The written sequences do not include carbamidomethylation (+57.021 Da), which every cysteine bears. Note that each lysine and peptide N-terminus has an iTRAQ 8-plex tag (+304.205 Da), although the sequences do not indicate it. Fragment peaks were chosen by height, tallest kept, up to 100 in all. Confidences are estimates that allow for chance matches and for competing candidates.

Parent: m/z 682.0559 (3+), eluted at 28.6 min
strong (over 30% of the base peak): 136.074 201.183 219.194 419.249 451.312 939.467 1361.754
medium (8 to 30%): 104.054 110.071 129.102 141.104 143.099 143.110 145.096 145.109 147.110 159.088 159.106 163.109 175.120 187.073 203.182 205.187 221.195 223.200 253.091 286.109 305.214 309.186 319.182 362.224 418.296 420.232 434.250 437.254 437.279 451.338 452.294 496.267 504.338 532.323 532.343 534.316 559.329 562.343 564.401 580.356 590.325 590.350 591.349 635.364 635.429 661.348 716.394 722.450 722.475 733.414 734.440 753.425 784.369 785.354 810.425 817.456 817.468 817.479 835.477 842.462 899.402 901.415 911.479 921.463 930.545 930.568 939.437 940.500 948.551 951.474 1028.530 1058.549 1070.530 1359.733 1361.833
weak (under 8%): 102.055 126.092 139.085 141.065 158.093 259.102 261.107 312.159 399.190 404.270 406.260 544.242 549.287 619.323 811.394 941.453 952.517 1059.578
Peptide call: TQTVTISDTASALK, probability 90%
PTMs: only the fixed ones | Chemical formula: C74[13C]14H154N22[15N]2O30 | Mass error: -10.5 ppm | Intensity explained: 17% | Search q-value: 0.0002 | Protein's organism: Felis catus | Precursor neutral mass: 2043.146 Da
Annotation:
451.312 y1
564.401 y2
734.440 b4
948.551 b6
722.475 y4
835.477 b5
534.316 b2
635.364 b3
635.429 y3
930.545 b6-H2O
817.468 b5-H2O
406.260 b1

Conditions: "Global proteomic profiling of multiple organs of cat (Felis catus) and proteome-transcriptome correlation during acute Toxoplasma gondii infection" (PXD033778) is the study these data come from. The sample was prepared from Felis catus. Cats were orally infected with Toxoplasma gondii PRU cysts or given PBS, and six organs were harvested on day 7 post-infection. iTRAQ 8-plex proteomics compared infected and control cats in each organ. Conditions of this sample: time: 7 days post-infection. The protein sample was treated with trypsin for digestion. The instrument was TripleTOF 5600.